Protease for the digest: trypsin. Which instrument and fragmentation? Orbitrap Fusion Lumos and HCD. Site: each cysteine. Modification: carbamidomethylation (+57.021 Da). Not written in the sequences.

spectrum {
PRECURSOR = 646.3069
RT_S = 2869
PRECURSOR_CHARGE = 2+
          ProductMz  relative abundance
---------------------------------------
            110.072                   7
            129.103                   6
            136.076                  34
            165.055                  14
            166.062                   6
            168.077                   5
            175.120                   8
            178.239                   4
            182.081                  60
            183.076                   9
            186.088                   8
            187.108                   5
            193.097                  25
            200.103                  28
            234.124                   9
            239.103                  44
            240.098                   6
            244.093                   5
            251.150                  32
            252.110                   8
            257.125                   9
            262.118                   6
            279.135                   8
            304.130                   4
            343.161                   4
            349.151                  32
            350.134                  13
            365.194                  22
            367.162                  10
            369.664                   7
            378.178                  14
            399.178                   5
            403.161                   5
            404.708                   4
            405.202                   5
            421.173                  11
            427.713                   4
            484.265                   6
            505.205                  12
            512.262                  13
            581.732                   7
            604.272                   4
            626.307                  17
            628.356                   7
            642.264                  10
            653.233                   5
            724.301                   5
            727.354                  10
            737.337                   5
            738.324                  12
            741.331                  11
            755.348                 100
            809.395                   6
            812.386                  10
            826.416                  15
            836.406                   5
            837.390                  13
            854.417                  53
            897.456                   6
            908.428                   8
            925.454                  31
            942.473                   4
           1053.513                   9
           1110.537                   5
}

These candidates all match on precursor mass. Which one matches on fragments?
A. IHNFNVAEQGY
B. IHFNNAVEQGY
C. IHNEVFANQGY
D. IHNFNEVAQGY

Select D (IHNFNEVAQGY). The number of matched b and y ions is 10 for A, 9 for B, 8 for C and 14 for D.

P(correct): 99%
Interpreted peaks: 110.072 = immonium H, 136.076 = immonium Y, 182.081 = y1, 186.088 = int(QG), 200.103 = int(AQ), 234.124 = int(NF-CO), 239.103 = y2, 244.093 = int(NE), 251.150 = b2, 252.110 = int(HN), 257.125 = int(AQG), 262.118 = int(NF), 343.161 = int(NEV), 349.151 = y3-H2O, 350.134 = y3-NH3, 365.194 = b3, 367.162 = y3, 369.664 = b6-NH3 2+, 378.178 = b6 2+, 399.178 = int(HNF), 421.173 = y4-NH3, 427.713 = b7 2+, 484.265 = a4, 505.205 = int(NFNE), 512.262 = b4, 626.307 = b5, 727.354 = a6, 737.337 = b6-H2O, 738.324 = b6-NH3, 755.348 = b6, 836.406 = b7-H2O, 837.390 = b7-NH3, 854.417 = b7, 897.456 = a8, 908.428 = b8-NH3, 925.454 = b8, 1053.513 = b9, 1110.537 = b10